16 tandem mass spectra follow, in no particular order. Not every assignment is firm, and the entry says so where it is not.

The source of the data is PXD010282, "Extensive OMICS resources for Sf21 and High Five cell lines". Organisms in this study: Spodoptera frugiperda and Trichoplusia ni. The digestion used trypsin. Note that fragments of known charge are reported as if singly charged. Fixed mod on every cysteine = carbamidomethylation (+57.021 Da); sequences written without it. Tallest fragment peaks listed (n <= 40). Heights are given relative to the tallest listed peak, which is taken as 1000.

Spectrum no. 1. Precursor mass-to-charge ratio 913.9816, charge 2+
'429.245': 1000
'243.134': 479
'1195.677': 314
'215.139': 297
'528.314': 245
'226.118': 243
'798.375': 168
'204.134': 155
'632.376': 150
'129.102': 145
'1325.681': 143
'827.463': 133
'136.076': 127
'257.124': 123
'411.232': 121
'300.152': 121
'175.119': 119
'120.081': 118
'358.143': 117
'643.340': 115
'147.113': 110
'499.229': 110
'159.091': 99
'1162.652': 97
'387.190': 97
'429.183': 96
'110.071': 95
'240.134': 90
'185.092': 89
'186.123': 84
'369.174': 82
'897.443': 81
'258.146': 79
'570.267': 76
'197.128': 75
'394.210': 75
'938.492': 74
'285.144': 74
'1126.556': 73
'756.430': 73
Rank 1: IELGSPSWQALDVPQGK with an M+2 precursor
P(correct): 99%
Bonds covered: 9 of 16
Peak labels: 129.102 = y1-H2O, 147.113 = y1, 159.091 = imm(W), 185.092 = int(SP), 186.123 = y2-H2O, 197.128 = int(VP), 204.134 = y2, 215.139 = a2, 226.118 = int(PQ), 240.134 = int(LGS-H2O), 243.134 = b2, 258.146 = int(LGS), 300.152 = int(ELG), 387.190 = int(ELGS), 411.232 = y4-H2O, 429.245 = y4, 499.229 = int(PSWQ), 528.314 = y5, 570.267 = int(PSWQA), 643.340 = y6, 756.430 = y7, 827.463 = y8, 938.492 = y9-NH3, 1325.681 = y12

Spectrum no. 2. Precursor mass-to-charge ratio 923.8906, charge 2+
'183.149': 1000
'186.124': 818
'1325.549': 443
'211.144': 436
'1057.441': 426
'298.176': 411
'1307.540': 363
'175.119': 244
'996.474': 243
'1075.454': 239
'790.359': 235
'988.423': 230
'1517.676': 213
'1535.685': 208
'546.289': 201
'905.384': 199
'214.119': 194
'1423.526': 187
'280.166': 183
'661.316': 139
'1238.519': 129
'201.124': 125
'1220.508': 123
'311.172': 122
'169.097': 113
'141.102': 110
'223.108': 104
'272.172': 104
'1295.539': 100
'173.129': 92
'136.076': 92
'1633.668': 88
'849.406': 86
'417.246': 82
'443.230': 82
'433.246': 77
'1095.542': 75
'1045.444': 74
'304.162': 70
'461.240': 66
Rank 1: NVPISYST(ph)DEDEIER
P(correct): 75%
Runners-up: NVPISYS(ph)TDEDEIER (25%)
These differ only in where the modification sits.
Protein match: Importin subunit alpha (LOC126912176, A0A2H1V517)
Species: Spodoptera frugiperda
Peak labels under the best match: 136.076 = imm(Y), 173.129 = int(IS-CO), 175.119 = y1, 183.149 = int(PI-CO), 186.124 = a2, 201.124 = int(IS), 211.144 = int(PI), 214.119 = b2, 280.166 = int(PIS-H2O), 298.176 = int(PIS), 304.162 = y2, 311.172 = b3, 417.246 = y3, 461.240 = int(PISY), 546.289 = y4, 661.316 = y5, 790.359 = y6, 905.384 = y7, 988.423 = y8-H3PO4, 1075.454 = y9-H3PO4, 1238.519 = y10-H3PO4, 1325.549 = y11-H3PO4, 1423.526 = y11, 1535.685 = y13-H3PO4, 1633.668 = y13

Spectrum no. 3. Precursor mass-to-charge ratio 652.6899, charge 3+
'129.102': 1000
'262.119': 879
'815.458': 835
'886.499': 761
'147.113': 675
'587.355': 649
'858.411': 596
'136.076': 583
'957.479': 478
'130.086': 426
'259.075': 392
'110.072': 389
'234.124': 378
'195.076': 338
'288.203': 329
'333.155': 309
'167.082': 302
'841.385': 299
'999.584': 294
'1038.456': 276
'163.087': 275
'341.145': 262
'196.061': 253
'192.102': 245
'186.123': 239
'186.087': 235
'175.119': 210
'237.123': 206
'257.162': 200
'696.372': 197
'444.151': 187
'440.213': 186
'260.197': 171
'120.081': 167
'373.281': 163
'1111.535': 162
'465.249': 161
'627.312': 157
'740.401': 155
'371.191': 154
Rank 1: AW(kyn)AGKPENVLAGQQELIK
P(correct): 90%
Mass error: +0.1 ppm
Bonds covered: 9 of 17
Peak labels: 129.102 = y1-H2O, 130.086 = y1-NH3, 147.113 = y1, 186.087 = int(GQ), 186.123 = int(GK), 234.124 = a2, 257.162 = int(AGK), 260.197 = y2, 262.119 = b2, 333.155 = b3, 341.145 = int(PEN), 371.191 = int(QEL), 373.281 = y3, 440.213 = int(PENV), 815.458 = y7, 841.385 = b8-NH3, 858.411 = b8, 886.499 = y8, 957.479 = b9, 999.584 = y9

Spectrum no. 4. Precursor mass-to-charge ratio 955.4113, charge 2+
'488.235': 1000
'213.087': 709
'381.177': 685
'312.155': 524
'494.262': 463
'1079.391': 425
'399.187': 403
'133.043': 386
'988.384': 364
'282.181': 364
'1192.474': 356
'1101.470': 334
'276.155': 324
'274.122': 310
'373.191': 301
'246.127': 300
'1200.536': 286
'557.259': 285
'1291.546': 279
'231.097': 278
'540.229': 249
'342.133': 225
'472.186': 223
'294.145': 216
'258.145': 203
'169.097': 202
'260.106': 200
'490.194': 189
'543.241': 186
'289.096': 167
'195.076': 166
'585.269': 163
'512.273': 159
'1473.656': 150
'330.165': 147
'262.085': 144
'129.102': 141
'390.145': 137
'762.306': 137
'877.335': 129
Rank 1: no confident match

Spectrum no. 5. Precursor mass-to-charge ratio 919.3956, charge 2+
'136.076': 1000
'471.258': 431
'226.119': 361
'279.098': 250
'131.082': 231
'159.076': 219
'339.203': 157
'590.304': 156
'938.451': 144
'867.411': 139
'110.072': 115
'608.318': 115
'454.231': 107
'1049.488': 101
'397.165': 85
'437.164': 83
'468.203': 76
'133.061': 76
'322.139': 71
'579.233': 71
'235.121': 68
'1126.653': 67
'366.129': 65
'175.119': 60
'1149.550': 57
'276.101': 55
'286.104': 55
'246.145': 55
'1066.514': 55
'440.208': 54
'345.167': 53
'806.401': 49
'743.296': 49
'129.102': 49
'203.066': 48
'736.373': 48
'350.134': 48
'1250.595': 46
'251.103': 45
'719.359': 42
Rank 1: SAYDSTM(ox)QAMQHPQIN
P(correct): 99%
Mass error: -0.2 ppm
Bonds covered: 11 of 15
Peak labels: 110.072 = imm(H), 131.082 = a2, 133.061 = y1, 136.076 = imm(Y), 159.076 = b2, 203.066 = int(DS), 226.119 = int(PQ), 235.121 = int(HP), 246.145 = y2, 251.103 = int(YD-CO), 276.101 = int(M(ox)Q), 279.098 = int(YD), 322.139 = b3, 339.203 = int(PQI), 350.134 = int(AYD), 366.129 = int(YDS), 397.165 = int(MQH), 437.164 = b4, 454.231 = y4-NH3, 468.203 = int(AMQH), 471.258 = y4, 608.318 = y5, 736.373 = y6, 867.411 = y7, 938.451 = y8, 1049.488 = y9-NH3, 1066.514 = y9, 1149.550 = y10-CH4SO, 1250.595 = y11-CH4SO

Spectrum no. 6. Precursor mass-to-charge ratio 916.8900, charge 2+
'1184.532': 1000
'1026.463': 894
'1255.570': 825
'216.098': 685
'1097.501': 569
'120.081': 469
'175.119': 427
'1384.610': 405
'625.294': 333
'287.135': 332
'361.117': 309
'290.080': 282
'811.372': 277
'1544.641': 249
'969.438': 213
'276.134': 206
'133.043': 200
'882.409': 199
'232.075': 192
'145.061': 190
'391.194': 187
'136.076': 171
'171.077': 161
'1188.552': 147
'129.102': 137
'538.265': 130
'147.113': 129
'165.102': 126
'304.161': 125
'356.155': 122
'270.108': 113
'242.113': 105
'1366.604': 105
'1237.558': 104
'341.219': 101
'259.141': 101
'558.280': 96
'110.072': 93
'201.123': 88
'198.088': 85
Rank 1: SGAACEASAGSAWSFSER with an M+2 precursor
P(correct): 99%
Bonds covered: 16 of 17
Protein match: Integrator complex subunit 1 isoform X1 (LOC118275732, A0A9R0EVC6)
Species: Spodoptera frugiperda
Peak labels: 120.081 = imm(F), 133.043 = imm(C(cam)), 145.061 = b2, 175.119 = y1, 198.088 = b3-H2O, 216.098 = b3, 232.075 = int(AC), 259.141 = a4, 287.135 = b4, 290.080 = int(CE), 304.161 = y2, 361.117 = int(ACE), 391.194 = y3, 538.265 = y4, 625.294 = y5, 811.372 = y6, 882.409 = y7, 969.438 = y8, 1026.463 = y9, 1097.501 = y10, 1184.532 = y11, 1237.558 = y12-H2O, 1255.570 = y12, 1366.604 = y13-H2O, 1384.610 = y13, 1544.641 = y14

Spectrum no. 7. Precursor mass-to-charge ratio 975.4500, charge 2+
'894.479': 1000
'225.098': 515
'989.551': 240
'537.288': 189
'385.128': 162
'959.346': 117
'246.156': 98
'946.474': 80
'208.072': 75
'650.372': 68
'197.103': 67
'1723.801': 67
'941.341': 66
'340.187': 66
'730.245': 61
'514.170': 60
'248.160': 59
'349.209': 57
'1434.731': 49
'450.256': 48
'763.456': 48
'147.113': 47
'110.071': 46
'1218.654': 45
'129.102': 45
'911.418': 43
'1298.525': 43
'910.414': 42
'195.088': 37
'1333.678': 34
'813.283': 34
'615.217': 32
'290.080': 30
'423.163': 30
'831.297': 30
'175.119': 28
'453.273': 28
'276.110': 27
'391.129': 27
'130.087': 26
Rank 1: SHCETDTQPELISTTTK with an M+2 precursor
P(correct): 90%
Bonds covered: 14 of 16
Peak labels: 110.071 = imm(H), 129.102 = y1-H2O, 130.087 = y1-NH3, 147.113 = y1, 197.103 = a2, 225.098 = b2, 248.160 = y2, 290.080 = int(CE), 340.187 = int(PEL), 349.209 = y3, 385.128 = b3, 391.129 = int(CET), 450.256 = y4, 453.273 = int(PELI), 514.170 = b4, 537.288 = y5, 615.217 = b5, 650.372 = y6, 730.245 = b6, 763.456 = y7, 813.283 = b7-H2O, 831.297 = b7, 941.341 = b8-H2O, 959.346 = b8, 989.551 = y9, 1218.654 = y11, 1298.525 = b11, 1333.678 = y12, 1434.731 = y13, 1723.801 = y15

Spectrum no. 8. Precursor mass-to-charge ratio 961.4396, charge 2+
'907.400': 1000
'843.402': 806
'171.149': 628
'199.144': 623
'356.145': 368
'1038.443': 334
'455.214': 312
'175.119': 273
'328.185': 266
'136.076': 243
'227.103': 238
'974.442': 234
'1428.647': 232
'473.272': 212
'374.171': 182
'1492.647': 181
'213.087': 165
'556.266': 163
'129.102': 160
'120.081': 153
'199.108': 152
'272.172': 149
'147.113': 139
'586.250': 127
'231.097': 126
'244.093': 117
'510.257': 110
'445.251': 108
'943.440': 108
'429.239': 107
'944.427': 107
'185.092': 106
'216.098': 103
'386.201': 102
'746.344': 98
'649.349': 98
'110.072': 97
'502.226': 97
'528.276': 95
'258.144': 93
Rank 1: VVETPEEVMPGLEM(ox)GCK with an M+1 precursor
P(correct): 65%
Runners-up: VVETPEEVMP(ox)GLEMGCK with an M+1 precursor (10%)
These differ only in where the modification sits.
Peak labels under the best match: 129.102 = y1-H2O, 147.113 = y1, 171.149 = a2, 199.144 = b2, 328.185 = b3, 356.145 = int(PEE), 429.239 = b4, 455.214 = int(PEEV), 586.250 = int(PEEVM), 843.402 = y8-CH4SO, 907.400 = y8, 974.442 = y9-CH4SO, 1038.443 = y9, 1428.647 = y13-CH4SO, 1492.647 = y13

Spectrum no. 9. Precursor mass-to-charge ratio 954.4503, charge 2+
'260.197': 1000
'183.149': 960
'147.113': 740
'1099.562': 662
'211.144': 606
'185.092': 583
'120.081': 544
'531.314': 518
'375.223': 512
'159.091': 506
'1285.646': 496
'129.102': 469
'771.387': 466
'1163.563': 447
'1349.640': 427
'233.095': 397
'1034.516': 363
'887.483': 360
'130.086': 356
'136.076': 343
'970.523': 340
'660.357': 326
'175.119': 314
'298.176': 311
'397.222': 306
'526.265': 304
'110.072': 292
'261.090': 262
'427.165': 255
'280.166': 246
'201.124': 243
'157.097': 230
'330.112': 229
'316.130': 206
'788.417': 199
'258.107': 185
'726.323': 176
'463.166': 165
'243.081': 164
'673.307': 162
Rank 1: EMSPLWEM(ox)VQEGVDIK with an M+1 precursor
P(correct): 99%
Bonds covered: 11 of 15
Peak labels: 129.102 = y1-H2O, 130.086 = y1-NH3, 147.113 = y1, 157.097 = int(GV), 159.091 = imm(W), 183.149 = int(PL-CO), 185.092 = int(SP), 211.144 = int(PL), 233.095 = a2, 243.081 = b2-H2O, 258.107 = int(QE), 260.197 = y2, 261.090 = b2, 280.166 = int(SPL-H2O), 298.176 = int(SPL), 316.130 = int(WE), 330.112 = b3-H2O, 375.223 = y3, 397.222 = int(PLW), 427.165 = b4-H2O, 463.166 = int(WEM(ox)), 526.265 = int(PLWE), 531.314 = y5, 660.357 = y6, 726.323 = b6-H2O, 771.387 = y7-NH3, 788.417 = y7, 887.483 = y8, 970.523 = y9-CH4SO, 1034.516 = y9, 1099.562 = y10-CH4SO, 1163.563 = y10, 1285.646 = y11-CH4SO, 1349.640 = y11

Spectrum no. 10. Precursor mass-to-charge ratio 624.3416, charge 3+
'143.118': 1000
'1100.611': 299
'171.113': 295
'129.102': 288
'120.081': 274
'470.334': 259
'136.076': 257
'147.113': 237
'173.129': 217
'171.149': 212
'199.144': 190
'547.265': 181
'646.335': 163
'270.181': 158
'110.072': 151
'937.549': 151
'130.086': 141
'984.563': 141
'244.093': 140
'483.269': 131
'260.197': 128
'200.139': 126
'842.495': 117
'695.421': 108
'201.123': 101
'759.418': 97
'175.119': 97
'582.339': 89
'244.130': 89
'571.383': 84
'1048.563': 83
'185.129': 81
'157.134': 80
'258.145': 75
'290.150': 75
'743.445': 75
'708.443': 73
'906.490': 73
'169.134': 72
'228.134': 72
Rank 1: GLSGVENIYTQHTPLLK with an M+1 precursor
P(correct): 99%
Bonds covered: 9 of 16
Protein match: Vacuolar protein sorting-associated protein 45 (LOC118274551, A0A2H1V8P9)
Species: Spodoptera frugiperda
Peak labels: 110.072 = imm(H), 129.102 = y1-H2O, 130.086 = y1-NH3, 136.076 = imm(Y), 143.118 = a2, 147.113 = y1, 171.113 = b2, 173.129 = int(LS-CO), 200.139 = int(NI-CO), 201.123 = int(LS), 228.134 = int(NI), 244.093 = int(EN), 244.130 = int(SGV), 258.145 = b3, 260.197 = y2, 470.334 = y4, 571.383 = y5, 708.443 = y6, 937.549 = y8, 1100.611 = y9

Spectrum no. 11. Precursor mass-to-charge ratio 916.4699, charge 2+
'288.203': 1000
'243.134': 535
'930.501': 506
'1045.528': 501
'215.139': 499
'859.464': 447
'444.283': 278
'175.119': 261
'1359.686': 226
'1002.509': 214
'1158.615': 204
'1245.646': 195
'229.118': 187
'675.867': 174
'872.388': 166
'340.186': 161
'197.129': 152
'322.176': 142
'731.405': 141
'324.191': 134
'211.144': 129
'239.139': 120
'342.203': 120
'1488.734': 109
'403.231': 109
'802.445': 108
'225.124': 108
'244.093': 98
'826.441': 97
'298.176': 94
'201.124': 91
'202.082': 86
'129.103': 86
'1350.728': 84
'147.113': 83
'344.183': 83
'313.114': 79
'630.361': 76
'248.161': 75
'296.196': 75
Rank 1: ELVENSLDAGATNIDIR with an M+2 precursor
P(correct): 99%
Bonds covered: 14 of 16
Peak labels: 175.119 = y1, 201.124 = int(SL), 202.082 = int(NS), 215.139 = a2, 225.124 = b2-H2O, 229.118 = int(VE), 243.134 = b2, 244.093 = int(EN), 288.203 = y2, 324.191 = b3-H2O, 342.203 = b3, 403.231 = y3, 630.361 = y5, 731.405 = y6, 802.445 = y7, 859.464 = y8, 930.501 = y9, 1045.528 = y10, 1158.615 = y11, 1245.646 = y12, 1359.686 = y13, 1488.734 = y14

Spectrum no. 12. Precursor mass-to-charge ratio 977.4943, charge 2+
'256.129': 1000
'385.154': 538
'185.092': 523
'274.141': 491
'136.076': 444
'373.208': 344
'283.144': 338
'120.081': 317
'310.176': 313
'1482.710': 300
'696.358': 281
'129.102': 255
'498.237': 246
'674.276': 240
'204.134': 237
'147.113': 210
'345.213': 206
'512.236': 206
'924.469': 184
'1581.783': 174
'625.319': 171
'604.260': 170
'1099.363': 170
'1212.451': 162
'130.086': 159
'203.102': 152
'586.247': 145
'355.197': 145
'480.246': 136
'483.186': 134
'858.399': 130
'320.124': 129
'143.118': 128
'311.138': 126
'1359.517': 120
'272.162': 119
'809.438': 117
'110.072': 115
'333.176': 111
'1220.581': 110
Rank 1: TTAVVN(-nh3)GEFKDIALSDYK
P(correct): 65%
Peak labels: 120.081 = imm(F), 129.102 = y1-H2O, 130.086 = y1-NH3, 136.076 = imm(Y), 147.113 = y1, 185.092 = b2-H2O, 203.102 = b2, 256.129 = b3-H2O, 272.162 = int(TAV), 274.141 = b3, 310.176 = y2, 345.213 = a4, 355.197 = b4-H2O, 373.208 = b4, 512.236 = y4, 625.319 = y5, 696.358 = y6, 809.438 = y7, 924.469 = y8, 1482.710 = y13, 1581.783 = y14

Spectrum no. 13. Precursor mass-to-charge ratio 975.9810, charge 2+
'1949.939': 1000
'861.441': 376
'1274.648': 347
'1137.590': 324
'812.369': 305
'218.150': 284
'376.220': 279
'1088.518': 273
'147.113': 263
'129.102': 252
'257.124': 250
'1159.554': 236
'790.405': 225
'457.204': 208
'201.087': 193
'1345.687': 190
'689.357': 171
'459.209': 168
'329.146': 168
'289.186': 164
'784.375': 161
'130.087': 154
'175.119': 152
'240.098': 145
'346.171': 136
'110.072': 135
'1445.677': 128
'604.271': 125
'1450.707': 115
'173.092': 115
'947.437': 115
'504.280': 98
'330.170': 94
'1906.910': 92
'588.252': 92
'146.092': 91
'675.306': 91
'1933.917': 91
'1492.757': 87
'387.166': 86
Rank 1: AEQQFAHYLATGQQSAAK with an M+2 precursor
P(correct): 99%
Bonds covered: 14 of 17
Peak labels: 110.072 = imm(H), 129.102 = y1-H2O, 130.087 = y1-NH3, 147.113 = y1, 173.092 = a2, 201.087 = b2, 218.150 = y2, 257.124 = int(QQ), 289.186 = y3, 329.146 = b3, 376.220 = y4, 457.204 = b4, 504.280 = y5, 604.271 = b5, 675.306 = b6, 689.357 = y7, 784.375 = a7, 790.405 = y8, 812.369 = b7, 861.441 = y9, 1088.518 = b9, 1137.590 = y11, 1159.554 = b10, 1274.648 = y12, 1345.687 = y13, 1445.677 = b13, 1492.757 = y14

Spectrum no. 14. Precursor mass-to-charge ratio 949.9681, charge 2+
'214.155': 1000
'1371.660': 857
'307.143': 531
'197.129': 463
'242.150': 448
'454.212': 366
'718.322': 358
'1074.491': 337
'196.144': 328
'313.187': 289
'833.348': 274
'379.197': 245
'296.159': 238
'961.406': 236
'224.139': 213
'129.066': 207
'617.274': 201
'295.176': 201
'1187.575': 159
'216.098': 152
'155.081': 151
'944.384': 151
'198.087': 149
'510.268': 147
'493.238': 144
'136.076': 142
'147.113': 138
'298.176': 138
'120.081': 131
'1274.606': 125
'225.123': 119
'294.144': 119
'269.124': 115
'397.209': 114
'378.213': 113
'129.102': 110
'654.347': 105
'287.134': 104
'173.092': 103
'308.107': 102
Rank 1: QIATNP(ox)ALLQDTYFCK
P(correct): 45%
Peak labels: 120.081 = imm(F), 129.102 = y1-H2O, 136.076 = imm(Y), 147.113 = y1, 155.081 = int(AT-H2O), 173.092 = int(AT), 198.087 = int(TN-H2O), 214.155 = a2, 216.098 = int(TN), 224.139 = b2-H2O, 225.123 = b2-NH3, 242.150 = b2, 269.124 = int(ATN-H2O), 287.134 = int(ATN), 295.176 = b3-H2O, 296.159 = b3-NH3, 298.176 = int(P(ox)AL), 307.143 = y2, 308.107 = int(FC), 313.187 = b3, 397.209 = b4-NH3, 454.212 = y3, 510.268 = b5-H2O, 617.274 = y4, 654.347 = int(P(ox)ALLQD), 718.322 = y5, 833.348 = y6, 944.384 = y7-NH3, 961.406 = y7, 1074.491 = y8, 1187.575 = y9, 1371.660 = y11

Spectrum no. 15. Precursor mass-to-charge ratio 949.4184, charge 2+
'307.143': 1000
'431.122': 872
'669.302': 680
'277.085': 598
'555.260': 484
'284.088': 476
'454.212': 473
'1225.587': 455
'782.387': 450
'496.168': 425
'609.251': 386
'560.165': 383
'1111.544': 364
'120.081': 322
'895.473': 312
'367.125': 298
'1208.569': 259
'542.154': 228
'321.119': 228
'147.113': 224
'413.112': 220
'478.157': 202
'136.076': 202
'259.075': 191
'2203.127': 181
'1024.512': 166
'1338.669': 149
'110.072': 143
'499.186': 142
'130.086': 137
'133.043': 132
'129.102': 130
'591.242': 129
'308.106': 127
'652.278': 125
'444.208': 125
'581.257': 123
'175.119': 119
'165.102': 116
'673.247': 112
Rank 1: N(-nh3)GEM(ox)ELNSELLNTFCK
P(correct): 70%
Peak labels: 120.081 = imm(F), 129.102 = y1-H2O, 130.086 = y1-NH3, 133.043 = imm(C(cam)), 147.113 = y1, 259.075 = int(EM(ox)-H2O), 277.085 = int(EM(ox)), 284.088 = b3, 307.143 = y2, 308.106 = int(FC), 367.125 = b4-CH4SO, 413.112 = b4-H2O, 431.122 = b4, 444.208 = int(ELNS), 454.212 = y3, 496.168 = b5-CH4SO, 542.154 = b5-H2O, 555.260 = y4, 560.165 = b5, 609.251 = b6-CH4SO, 652.278 = y5-NH3, 669.302 = y5, 673.247 = b6, 782.387 = y6, 895.473 = y7, 1024.512 = y8, 1111.544 = y9, 1208.569 = y10-NH3, 1225.587 = y10, 1338.669 = y11

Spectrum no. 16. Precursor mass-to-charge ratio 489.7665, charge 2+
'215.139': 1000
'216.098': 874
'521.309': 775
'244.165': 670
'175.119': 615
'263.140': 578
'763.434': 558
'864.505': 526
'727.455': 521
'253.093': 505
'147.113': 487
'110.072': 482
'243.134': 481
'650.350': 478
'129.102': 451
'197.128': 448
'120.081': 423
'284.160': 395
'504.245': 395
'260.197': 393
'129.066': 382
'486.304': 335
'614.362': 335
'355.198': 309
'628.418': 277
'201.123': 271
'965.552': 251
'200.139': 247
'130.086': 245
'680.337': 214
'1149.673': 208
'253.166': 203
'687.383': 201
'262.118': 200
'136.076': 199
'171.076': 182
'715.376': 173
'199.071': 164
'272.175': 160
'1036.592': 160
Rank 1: TNLEAW(kyn)LK
P(correct): 90%
Mass error: +0.3 ppm
Bonds covered: 5 of 7
Protein match: Guanine nucleotide-binding protein-like 3 homolog (LOC118281266, A0A2H1W0I7)
Species: Spodoptera frugiperda
Peak labels: 129.102 = y1-H2O, 130.086 = y1-NH3, 147.113 = y1, 199.071 = b2-NH3, 216.098 = b2, 260.197 = y2, 504.245 = int(LEAW(kyn)), 521.309 = y4, 650.350 = y5, 763.434 = y6